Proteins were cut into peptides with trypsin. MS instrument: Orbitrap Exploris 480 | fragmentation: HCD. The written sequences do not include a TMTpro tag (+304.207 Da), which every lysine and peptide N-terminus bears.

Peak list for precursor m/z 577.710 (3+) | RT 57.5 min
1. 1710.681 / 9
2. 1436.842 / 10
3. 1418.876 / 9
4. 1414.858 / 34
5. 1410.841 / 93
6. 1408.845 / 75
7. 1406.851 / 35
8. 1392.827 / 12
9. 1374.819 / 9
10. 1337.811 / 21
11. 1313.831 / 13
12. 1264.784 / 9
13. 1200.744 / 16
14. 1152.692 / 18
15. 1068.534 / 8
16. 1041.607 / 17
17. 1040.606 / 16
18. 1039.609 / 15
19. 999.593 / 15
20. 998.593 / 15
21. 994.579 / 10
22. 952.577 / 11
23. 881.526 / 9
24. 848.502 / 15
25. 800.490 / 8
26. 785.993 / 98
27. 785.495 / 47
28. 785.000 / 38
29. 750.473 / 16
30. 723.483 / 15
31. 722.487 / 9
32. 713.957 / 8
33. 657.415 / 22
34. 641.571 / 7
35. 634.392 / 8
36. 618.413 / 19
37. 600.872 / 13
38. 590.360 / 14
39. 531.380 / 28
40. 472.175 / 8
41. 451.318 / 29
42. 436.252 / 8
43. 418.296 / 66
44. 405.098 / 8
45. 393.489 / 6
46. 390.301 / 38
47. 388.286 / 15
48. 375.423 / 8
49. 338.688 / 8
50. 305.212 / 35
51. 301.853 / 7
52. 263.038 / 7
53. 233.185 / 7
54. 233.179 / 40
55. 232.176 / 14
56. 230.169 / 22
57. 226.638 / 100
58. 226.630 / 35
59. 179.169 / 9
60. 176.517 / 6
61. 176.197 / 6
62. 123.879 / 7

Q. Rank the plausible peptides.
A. IISTEKK - 0.95

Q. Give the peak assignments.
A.
ion	m/z
y1	451.318
y5	1200.744
y5++	600.872
y6	1313.831
y6++	657.415
b1	418.296
b2	531.380
b3	618.413
b5	848.502
a1	390.301
cleaved tag	305.212